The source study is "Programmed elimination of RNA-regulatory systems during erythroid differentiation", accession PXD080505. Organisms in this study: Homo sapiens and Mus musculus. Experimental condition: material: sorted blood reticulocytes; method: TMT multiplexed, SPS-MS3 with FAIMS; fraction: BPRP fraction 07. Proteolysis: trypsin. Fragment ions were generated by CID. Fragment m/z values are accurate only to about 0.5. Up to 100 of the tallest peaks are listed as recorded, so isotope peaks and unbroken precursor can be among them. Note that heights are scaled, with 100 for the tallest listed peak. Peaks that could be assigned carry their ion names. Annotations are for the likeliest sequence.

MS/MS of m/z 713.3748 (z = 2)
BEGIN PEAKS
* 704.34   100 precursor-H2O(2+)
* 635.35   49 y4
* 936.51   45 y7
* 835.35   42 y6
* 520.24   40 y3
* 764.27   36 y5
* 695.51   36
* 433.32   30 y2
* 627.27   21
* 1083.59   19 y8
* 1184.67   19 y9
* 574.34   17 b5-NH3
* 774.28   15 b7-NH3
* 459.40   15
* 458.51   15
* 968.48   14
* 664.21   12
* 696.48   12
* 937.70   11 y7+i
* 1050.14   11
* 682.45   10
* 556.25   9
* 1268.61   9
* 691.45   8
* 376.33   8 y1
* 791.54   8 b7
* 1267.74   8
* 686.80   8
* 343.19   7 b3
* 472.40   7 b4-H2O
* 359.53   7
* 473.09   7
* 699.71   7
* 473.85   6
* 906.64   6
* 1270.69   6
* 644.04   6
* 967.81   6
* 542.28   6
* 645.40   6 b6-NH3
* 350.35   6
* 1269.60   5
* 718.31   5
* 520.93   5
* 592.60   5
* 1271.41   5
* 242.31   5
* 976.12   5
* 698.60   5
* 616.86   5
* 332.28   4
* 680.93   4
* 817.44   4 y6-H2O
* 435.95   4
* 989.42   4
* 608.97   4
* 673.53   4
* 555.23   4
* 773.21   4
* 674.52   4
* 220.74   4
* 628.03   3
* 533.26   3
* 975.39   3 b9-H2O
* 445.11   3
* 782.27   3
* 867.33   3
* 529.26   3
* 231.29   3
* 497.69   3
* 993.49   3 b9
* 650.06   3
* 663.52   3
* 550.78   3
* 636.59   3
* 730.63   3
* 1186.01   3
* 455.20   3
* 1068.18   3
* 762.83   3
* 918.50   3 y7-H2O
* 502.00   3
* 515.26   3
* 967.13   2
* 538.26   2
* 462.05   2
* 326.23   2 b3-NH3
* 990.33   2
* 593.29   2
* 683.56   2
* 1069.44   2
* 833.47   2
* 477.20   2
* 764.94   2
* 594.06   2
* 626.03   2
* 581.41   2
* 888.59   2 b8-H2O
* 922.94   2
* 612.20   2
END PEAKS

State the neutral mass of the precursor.
Applying (m/z − 1.00728) × 2 yields 1424.735 Da.

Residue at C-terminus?
That is lysine (K).

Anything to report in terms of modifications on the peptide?
Yep: a TMT 6/10/11-plex tag on K11.

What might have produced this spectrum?
QLTFTAEDSGK[+229.1629] - 0.99